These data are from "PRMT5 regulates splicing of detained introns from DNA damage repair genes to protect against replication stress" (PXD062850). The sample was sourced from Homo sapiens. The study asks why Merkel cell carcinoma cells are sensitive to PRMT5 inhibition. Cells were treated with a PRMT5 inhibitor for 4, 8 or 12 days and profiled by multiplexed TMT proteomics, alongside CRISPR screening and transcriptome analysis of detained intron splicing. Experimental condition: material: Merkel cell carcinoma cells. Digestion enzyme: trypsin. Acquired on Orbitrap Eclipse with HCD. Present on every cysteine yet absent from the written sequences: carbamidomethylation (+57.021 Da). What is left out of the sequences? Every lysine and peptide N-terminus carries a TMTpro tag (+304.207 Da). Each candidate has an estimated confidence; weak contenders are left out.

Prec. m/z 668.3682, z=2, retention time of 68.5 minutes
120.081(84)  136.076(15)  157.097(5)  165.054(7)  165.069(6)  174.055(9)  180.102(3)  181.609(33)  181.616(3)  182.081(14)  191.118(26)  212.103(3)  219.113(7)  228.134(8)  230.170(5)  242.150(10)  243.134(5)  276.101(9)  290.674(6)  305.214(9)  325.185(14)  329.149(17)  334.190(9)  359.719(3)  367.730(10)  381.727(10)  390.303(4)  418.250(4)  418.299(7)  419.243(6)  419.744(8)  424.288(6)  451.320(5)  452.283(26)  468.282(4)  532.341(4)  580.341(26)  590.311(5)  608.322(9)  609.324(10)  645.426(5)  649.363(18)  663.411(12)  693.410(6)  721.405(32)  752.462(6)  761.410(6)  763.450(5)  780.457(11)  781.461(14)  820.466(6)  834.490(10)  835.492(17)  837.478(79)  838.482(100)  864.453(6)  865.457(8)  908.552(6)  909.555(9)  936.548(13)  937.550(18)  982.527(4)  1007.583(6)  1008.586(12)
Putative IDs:
  FQSLGVAFY 99%
Formula: C59[13C]7H95N11[15N]2O16
Calculated mass: 1334.7195 Da
Precursor mass error: +1.7 ppm
Backbone bonds with an ion: 7 of 8
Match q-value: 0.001
Protein: Ras-related protein Rab-7a (RAB7A, P51149)
Assigned peaks:
Imm-F: 120.081
b5: 837.478
b1: 452.283
b2: 580.341
b3-H2O: 649.363
y2: 329.149
Imm-Y: 136.076
y1: 182.081
b6: 936.548
b4: 780.457
whole tag: 305.214
int. GVA: 228.134
a6: 908.552
a1: 424.288
b7: 1007.583
a4: 752.462